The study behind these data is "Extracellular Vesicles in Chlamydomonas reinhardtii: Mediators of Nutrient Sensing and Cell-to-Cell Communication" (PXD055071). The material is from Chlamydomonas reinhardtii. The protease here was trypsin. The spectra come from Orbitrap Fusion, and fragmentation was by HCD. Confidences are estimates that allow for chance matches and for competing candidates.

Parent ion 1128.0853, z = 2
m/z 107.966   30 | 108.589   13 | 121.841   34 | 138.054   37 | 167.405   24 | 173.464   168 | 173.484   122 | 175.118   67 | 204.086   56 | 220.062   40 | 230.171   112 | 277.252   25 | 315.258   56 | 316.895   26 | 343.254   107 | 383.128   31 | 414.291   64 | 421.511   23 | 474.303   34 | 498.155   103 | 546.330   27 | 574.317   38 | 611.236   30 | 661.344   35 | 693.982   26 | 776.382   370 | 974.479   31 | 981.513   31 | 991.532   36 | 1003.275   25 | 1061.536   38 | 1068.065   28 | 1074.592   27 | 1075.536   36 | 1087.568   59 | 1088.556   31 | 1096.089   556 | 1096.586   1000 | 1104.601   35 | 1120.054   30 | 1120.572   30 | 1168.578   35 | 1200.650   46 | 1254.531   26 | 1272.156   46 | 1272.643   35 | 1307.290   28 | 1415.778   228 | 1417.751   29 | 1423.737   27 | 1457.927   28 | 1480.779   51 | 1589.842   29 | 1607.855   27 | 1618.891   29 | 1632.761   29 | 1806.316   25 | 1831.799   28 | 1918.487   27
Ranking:
1. [TMT6plex]-LAC[Carbamidomethyl]SDPTLLGITYLM[Oxidation]ADR: 0.99
Chemical formula: C95[13C]4H164N23[15N]O31S2 | Theoretical neutral mass: 2254.1540 Da | Error: +0.9 ppm | Bonds covered: 9 of 17 | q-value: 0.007
Annotation:
175.118 y1
230.171 tag ion
315.258 a1
343.254 b1
414.291 b2
546.330 a3
574.317 b3
661.344 b4
776.382 b5
974.479 b7
1087.568 b8
1096.089 parent-CH4SO²⁺
1096.586 parent-CH4SO²⁺ isotope
1104.601 y10-CH4SO
1200.650 b9
1415.778 y13-CH4SO